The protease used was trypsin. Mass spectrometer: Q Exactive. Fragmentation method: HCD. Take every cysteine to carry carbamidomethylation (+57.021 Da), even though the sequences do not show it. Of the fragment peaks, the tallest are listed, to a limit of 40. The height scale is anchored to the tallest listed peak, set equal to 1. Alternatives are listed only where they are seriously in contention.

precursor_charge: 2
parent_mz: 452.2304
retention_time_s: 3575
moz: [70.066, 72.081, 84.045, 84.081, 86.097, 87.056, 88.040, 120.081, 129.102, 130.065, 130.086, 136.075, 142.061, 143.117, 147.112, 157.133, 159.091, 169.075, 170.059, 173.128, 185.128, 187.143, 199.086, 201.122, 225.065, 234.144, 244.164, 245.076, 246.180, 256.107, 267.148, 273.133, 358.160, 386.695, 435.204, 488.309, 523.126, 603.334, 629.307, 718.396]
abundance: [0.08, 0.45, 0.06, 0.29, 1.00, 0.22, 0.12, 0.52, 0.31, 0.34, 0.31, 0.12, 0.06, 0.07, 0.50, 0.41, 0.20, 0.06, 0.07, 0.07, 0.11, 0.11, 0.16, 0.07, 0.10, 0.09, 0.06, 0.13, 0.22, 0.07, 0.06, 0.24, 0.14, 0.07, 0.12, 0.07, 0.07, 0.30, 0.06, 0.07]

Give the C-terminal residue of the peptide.
Residue: lysine (K).

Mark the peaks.
y1 +K at 147.112, y2 +V at 246.180, y4 +EL at 488.309, y5 +D at 603.334, y1-H2O at 129.102, y1-NH3 at 130.086, y6-NH3++ at 386.695, a1 at 87.056, a2 at 273.133, int(DE) at 245.076, int(DEL) at 358.160, imm(V) at 72.081, imm(E-H2O) at 84.045, imm(K-NH3) at 84.081, imm(L/I) at 86.097, imm(D) at 88.040, imm(W) at 159.091

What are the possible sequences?
NWDELVK
Certainty: near certain